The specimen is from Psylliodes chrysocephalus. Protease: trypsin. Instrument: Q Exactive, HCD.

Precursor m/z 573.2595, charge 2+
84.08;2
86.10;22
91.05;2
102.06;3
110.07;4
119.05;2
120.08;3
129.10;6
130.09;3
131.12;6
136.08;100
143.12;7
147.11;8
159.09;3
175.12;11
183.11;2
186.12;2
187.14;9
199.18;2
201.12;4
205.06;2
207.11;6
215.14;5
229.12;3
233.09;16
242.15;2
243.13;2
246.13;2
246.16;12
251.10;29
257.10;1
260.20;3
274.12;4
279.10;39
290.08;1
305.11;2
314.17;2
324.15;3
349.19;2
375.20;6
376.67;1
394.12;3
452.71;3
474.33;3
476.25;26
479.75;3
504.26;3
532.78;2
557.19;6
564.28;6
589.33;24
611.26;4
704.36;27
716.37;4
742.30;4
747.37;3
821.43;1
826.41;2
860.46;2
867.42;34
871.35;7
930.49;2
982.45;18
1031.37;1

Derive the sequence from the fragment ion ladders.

The precursor m/z of 573.2595 at charge 2+ translates to a neutral mass of 1144.504 Da.

y ions read from the C-terminal end; the starting point is water plus a proton (19.018):
y1 175.12: +156.10 = R
y2 246.16: +71.04 = A
y3 375.20: +129.04 = E
y4 476.25: +101.05 = T
y5 589.33: +113.08 = L/I
y6 704.36: +115.03 = D
y7 867.42: +163.06 = Y
y8 982.45: +115.03 = D
Remainder from the last y ion to MH+: 163.06 = Y

From the N-terminus, the b series, with one proton (1.007) as its origin:
b2 279.10: +278.09 = a gap, perhaps D + Y, or F + M, or M + M(+15.99)
b4 557.19: +278.09 = a gap, perhaps D + Y, or F + M, or M + M(+15.99)

The sequence assigned to this spectrum is YDYDITEAR, and its computed mass is 1144.504 Da. Caveat: nothing in these steps tells L from I.

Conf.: 99%
Ion assignments: y1 at 175.12; y2 at 246.16; y3 at 375.20; y4 at 476.25; y5 at 589.33; y6 at 704.36; y7 at 867.42; y8 at 982.45; b2 at 279.10; b4 at 557.19; a2 at 251.10; int IT-CO at 187.14; int DI-CO at 201.12; int IT at 215.14; int DI at 229.12; int DYD at 394.12; Imm-L/I at 86.10; Imm-E at 102.06; Imm-Y at 136.08